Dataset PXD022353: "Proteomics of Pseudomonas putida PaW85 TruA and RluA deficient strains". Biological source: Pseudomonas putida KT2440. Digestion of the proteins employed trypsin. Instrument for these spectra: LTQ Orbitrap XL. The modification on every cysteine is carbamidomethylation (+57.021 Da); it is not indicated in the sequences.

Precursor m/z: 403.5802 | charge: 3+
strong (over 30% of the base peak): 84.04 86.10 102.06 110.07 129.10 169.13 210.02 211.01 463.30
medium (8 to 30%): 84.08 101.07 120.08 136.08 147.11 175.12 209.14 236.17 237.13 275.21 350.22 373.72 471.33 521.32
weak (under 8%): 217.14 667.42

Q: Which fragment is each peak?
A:
175.12: y1 +R
521.32: y4 +AFK
373.72: y6 2+ +PQ
237.13: b2 +HV
350.22: b3 +I
463.30: b4 +L
209.14: a2
84.04: Q-NH3 immonium
84.08: K-NH3 immonium
86.10: L/I immonium
101.07: Q immonium
110.07: H immonium
120.08: F immonium

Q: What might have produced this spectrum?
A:
#1 HVILPQAFKR: 99%

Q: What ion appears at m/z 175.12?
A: m/z 175.12 is labelled y1, which refers to the last residue (R), charge 1+.